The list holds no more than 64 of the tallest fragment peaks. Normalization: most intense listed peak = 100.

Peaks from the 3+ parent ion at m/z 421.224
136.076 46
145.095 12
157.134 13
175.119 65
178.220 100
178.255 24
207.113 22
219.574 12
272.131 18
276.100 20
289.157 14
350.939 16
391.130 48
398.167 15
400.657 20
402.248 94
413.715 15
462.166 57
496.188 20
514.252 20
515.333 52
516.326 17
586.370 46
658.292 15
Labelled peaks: {"175.119": "y1+ +R", "402.248": "y3+ +LN", "515.333": "y4+ +I", "586.370": "y5+ +A", "276.100": "b2+ +M[Oxidation]Q", "391.130": "b3+ +D", "462.166": "b4+ +A", "272.131": "y2-NH3+", "398.167": "b4-CH4SO+", "658.292": "b6-H2O+"}
Best hit: M[Oxidation]QDAITAILNR, probability 99%
Mods: oxidation on M1
Calculated monoisotopic mass: 1260.6496 Da
Share of listed intensity explained: 55%
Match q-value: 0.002
Neutral mass: 1260.650 Da

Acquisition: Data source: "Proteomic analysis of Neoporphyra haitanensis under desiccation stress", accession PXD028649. This one is from Pyropia haitanensis. Experimental condition: material: thalli; treatment: desiccation to 5% relative water content. The peptides come from proteins digested with trypsin. Peptides were fragmented with HCD and the spectra were recorded on Orbitrap Fusion Lumos.